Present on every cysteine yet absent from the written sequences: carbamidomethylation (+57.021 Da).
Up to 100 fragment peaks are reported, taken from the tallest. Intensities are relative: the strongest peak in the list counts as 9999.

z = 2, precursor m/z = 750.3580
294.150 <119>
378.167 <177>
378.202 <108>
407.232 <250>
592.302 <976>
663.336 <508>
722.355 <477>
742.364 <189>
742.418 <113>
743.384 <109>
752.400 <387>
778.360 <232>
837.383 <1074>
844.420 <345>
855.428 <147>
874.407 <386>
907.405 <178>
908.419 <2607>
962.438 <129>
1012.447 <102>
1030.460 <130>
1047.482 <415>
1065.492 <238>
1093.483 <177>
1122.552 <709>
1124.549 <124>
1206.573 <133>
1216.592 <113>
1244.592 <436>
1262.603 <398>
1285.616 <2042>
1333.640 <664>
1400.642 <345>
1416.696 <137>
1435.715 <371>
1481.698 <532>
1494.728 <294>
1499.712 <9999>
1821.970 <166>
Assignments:
ion	m/z
precursor	1499.712
y7	908.419
y9	1285.616
y6	837.383
b4	592.302
y8	1122.552
b5	663.336
y5	722.355
y7-CH4SO	844.420
y10	1400.642
y3	407.232
a8	1065.492
b6	778.360
b7	907.405
b8	1093.483
b3	378.167
b9	1206.573
y2	294.150
Proposed peptide: VDYK[hydroxyisobutyryl]ADEWLM[Oxidation]K
P(correct): 90%
Modifications: hydroxyisobutyrylation on K4 and oxidation on M10
Calculated monoisotopic mass: 1498.7014 Da
Bond coverage: 9 of 10
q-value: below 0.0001
Measured neutral mass: 1498.701 Da
Residues whose order the peaks leave open: M10-K11

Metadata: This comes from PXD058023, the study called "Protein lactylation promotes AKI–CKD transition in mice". The biological source of the sample is Mus musculus. Sample conditions: material: kidney. Proteins were digested with trypsin. The mass spectrometer was timsTOF Pro. Fragment m/z values are singly charged equivalents where a charge could be assigned, and as recorded otherwise.